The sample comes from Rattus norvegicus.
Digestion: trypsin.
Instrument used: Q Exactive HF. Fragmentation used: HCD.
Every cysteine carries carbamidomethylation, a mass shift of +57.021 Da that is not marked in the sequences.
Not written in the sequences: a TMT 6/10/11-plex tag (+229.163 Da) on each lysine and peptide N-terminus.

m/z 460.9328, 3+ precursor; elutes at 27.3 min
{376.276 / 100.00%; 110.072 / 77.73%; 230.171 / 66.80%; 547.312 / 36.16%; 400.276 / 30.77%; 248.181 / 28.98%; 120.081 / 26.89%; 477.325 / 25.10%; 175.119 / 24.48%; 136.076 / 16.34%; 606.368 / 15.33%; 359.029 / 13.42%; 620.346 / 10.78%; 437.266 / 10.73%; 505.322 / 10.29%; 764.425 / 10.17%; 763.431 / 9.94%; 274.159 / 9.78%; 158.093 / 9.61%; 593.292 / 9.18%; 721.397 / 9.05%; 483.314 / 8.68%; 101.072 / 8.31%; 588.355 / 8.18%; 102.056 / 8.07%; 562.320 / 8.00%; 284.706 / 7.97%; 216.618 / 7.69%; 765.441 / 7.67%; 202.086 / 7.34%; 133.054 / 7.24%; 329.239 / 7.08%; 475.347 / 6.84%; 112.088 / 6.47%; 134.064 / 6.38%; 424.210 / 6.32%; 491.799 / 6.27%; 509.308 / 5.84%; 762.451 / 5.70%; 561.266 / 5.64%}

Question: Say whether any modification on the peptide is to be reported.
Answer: Yes. Reportable: oxidation on M3.

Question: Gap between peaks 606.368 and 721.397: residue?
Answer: Between the peaks lies a gap of 115.029, matching aspartate (D), for which the residue mass is 115.027.

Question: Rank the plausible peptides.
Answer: VAM(+15.99)IDETK, probability 0.99

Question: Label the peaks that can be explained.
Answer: {"376.276": "y1", "230.171": "intact tag", "547.312": "b3", "400.276": "b2", "477.325": "y2", "606.368": "y3", "721.397": "y4", "483.314": "b3-CH4SO", "588.355": "y3-H2O", "102.056": "imm. E", "329.239": "b1"}

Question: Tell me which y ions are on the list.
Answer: y1, y2, y3 and y4.

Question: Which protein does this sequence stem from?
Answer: MICOS complex subunit Mic60 (Immt, Q3KR86), residues 597 to 604.

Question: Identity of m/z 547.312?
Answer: You are looking at b3 at m/z 547.312, which corresponds to the first 3 residues (VAM), charge 1+.